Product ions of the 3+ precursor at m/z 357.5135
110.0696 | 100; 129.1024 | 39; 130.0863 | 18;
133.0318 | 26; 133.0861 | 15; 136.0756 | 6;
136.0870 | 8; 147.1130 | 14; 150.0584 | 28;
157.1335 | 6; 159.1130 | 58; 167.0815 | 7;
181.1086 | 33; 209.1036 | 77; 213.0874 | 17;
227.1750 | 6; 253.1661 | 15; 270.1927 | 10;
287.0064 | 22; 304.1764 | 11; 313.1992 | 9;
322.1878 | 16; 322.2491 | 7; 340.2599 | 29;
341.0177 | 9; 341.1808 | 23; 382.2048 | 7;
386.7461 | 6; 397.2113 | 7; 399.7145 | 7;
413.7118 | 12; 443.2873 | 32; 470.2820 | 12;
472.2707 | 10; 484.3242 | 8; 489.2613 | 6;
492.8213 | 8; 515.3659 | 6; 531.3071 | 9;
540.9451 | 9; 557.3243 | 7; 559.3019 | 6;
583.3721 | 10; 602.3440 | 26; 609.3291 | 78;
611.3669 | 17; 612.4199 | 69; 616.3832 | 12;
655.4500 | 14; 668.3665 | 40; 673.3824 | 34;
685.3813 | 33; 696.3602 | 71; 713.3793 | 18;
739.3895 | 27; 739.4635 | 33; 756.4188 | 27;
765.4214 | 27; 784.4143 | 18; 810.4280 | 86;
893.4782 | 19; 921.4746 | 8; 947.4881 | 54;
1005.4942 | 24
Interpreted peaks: imm(H) = 110.0696 | b(5) = 609.3291 | b(2) = 209.1036 | b(6) = 696.3602 | a(6) = 668.3665 | a(2) = 181.1086 | y(1) = 150.0584 | a(8) = 893.4782 | b(3) = 322.1878 | b(3)-H2O = 304.1764 | internal AIMR = 472.2707 | b(8) = 921.4746 | b(7)++ = 397.2113
Hits:
  HAIMRSPQM (prob. 0.99)
Modified residues: none
From protein: Catenin beta-1 (CTNNB1, P35222)
Taxon: Homo sapiens
Observed mass: 1069.519 Da
Order not shown by the fragments: H1-A2, M4-R5

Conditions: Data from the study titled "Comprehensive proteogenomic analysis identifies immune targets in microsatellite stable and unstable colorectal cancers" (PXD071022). Source species: Homo sapiens. HLA class I immunopeptidomics of primary colorectal tumours was combined with matched RNA-seq. The aim was to find tumour-associated and aberrantly expressed tumour-specific antigens, and to test whether microsatellite-stable tumours are antigen poor compared with microsatellite-unstable ones. Each tumour gave one immunoprecipitation, injected twice. Sample details: material: primary tumor tissue (colon); clinical group: gastrointestinal stromal tumor; extract: HLA class I peptides (W6/32 immunoprecipitation). Data were acquired on peptides that had not been treated with a protease. Source instrument: Orbitrap Ascend.